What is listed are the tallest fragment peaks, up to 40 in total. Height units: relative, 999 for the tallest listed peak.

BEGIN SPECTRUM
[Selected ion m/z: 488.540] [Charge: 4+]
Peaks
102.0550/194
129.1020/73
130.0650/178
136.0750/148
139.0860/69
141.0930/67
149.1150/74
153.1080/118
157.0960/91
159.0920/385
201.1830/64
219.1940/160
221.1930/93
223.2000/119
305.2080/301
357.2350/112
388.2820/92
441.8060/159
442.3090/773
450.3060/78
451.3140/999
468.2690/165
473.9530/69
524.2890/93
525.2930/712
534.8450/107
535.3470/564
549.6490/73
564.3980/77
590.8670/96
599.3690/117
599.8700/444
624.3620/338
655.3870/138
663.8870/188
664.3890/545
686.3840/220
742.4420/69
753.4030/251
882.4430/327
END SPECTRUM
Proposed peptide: [+304.2054]-YGVEEWK[+304.2054]K[+304.2054]
Estimated confidence: firm, 99%
PTMs: an iTRAQ 8-plex tag on the N-terminus, an iTRAQ 8-plex tag on K7 and an iTRAQ 8-plex tag on K8 | Molecular formula: C70[13C]21H143N20[15N]3O23 | Calculated monoisotopic mass: 1950.1343 Da | Backbone bonds with an ion: 7 of 7 | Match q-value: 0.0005 | Precursor neutral mass: 1950.131 Da
Peaks accounted for: 451.3140 (y1 +K[+304.2054]) | 442.3090 (y2++ +K[+304.2054]) | 535.3470 (y3++ +W) | 357.2350 (y3+++) | 599.8700 (y4++ +E) | 664.3890 (y5++ +E) | 742.4420 (y7++ +GV) | 468.2690 (b1 +[+304.2054]-Y) | 525.2930 (b2 +G) | 624.3620 (b3 +V) | 753.4030 (b4 +E) | 882.4430 (b5 +E) | 590.8670 (y4-H2O++) | 655.3870 (y5-H2O++) | 129.1020 (internal GV-CO) | 157.0960 (internal GV) | 102.0550 (Imm-E) | 136.0750 (Imm-Y) | 159.0920 (Imm-W) | 305.2080 (whole tag)

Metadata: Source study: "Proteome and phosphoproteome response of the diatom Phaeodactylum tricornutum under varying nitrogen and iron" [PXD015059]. Organism: Phaeodactylum tricornutum. Protein cleavage by trypsin. Measurements were performed with LTQ Orbitrap Velos as the instrument.